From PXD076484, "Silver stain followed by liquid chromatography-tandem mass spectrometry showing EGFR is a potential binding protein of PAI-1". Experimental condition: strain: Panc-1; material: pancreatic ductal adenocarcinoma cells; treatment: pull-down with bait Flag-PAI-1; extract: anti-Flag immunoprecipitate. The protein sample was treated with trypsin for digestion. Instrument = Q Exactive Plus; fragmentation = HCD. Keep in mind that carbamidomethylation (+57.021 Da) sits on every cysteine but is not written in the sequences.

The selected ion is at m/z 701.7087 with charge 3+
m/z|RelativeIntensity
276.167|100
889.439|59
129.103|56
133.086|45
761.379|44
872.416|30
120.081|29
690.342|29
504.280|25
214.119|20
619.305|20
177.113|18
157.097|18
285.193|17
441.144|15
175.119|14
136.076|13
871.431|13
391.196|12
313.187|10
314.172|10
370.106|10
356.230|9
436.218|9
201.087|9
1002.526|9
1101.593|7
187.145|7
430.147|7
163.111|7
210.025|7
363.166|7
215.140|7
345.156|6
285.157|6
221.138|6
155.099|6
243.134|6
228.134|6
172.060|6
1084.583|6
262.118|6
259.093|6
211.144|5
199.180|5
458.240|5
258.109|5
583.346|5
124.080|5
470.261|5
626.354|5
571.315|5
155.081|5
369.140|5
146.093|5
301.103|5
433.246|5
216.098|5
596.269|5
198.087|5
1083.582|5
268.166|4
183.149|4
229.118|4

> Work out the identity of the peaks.
y1+: 175.12
y2+: 276.17
y3+: 391.20
y4+: 504.28
y5+: 619.31
y6+: 690.34
y7+: 761.38
y8+: 889.44
y9+: 1002.53
b2+: 157.10
b3+: 214.12
b4+: 313.19
b7+: 626.35
b11+: 1101.59
y8-H2O+: 871.43
y8-NH3+: 872.42
y8-H2O++: 436.22
b11-H2O+: 1083.58
a2+: 129.10
a4+: 285.19
int(TI-CO): 187.15
int(NT-H2O): 198.09
int(AE): 201.09
int(TI): 215.14
int(NT): 216.10
int(GVA): 228.13
int(DI): 229.12
int(EL): 243.13
int(AAD): 258.11
int(FN): 262.12
int(AEL): 314.17
int(FNT-H2O): 345.16
int(FNT): 363.17
F immonium: 120.08
b11-H2O+ iso1: 1084.58

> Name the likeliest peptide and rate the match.
GVGVAELLFNTIQAADIDTR
Confidence in the match: secure

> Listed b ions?
b2, b3, b4, b7 and b11.

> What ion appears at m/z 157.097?
The identity of the m/z 157.097 peak is b2+: the first 2 residues (GV), charge 1+.